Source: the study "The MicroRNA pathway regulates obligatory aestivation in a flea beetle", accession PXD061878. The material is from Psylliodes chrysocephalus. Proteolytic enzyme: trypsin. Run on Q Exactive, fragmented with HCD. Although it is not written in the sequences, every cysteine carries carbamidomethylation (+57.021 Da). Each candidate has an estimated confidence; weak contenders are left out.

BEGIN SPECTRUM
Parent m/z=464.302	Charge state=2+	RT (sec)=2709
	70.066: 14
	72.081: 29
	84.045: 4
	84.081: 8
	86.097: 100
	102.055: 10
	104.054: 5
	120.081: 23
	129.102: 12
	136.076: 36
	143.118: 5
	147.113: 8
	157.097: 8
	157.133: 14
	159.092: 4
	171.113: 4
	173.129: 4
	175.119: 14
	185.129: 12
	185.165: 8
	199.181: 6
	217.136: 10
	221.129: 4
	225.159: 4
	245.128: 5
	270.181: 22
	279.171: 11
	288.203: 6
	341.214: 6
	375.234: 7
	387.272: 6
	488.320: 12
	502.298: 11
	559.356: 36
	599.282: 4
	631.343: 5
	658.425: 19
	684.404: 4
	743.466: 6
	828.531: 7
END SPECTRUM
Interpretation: VGLVAIISR
Estimated confidence: more likely than not, 80%
Alternative assignments: VGIVAIISR (less likely, 15%)
Observed mass: 926.589 Da
Interpreted peaks for the leading candidate:
- y1, 175.12
- y3, 375.23
- y4, 488.32
- y5, 559.36
- y6, 658.43
- y8, 828.53
- b2, 157.10
- b3, 270.18
- a2, 129.10
- internal-GL-CO, 143.12
- internal-AI-CO, 157.13
- internal-GL, 171.11
- internal-AI, 185.13
- imm(V), 72.08
- imm(L/I), 86.10